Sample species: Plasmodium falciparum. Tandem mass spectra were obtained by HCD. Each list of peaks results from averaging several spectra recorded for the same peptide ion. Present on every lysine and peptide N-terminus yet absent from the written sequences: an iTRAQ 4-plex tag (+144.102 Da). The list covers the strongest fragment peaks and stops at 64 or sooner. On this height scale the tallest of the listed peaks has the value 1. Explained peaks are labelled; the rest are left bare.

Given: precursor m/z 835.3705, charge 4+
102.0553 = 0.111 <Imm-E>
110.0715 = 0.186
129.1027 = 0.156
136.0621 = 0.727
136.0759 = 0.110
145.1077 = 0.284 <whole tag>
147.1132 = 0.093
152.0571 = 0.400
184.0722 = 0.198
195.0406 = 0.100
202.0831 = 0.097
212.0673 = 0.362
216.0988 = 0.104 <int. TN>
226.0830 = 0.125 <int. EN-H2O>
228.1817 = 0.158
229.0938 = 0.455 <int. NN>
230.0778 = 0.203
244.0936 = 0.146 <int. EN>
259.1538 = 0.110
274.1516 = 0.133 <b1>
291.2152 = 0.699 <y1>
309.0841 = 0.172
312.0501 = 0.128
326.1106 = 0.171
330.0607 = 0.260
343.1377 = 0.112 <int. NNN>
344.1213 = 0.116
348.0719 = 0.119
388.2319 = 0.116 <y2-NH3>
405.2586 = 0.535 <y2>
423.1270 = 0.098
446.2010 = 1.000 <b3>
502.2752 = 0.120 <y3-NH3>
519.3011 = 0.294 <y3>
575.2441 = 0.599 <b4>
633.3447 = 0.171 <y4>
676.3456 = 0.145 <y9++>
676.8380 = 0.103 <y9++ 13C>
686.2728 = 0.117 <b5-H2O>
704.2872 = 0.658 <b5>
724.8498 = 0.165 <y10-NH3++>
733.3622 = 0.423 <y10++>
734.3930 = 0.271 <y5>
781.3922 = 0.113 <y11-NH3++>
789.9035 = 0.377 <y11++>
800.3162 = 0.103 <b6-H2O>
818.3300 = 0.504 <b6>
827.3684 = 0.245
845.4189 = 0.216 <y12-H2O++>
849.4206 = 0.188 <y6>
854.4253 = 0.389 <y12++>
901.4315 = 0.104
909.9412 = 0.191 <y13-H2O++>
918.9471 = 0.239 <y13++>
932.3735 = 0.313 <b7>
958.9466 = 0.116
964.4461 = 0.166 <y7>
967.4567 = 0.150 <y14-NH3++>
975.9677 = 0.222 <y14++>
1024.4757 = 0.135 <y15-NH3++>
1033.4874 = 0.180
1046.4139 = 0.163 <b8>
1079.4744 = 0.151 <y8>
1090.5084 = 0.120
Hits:
* EGDEENNNNNNNEEINKDDDTNNNK, 0.99
Monoisotopic mass: 3337.4528 Da
Matched intensity: 69%
Backbone bonds with an ion: 21 of 24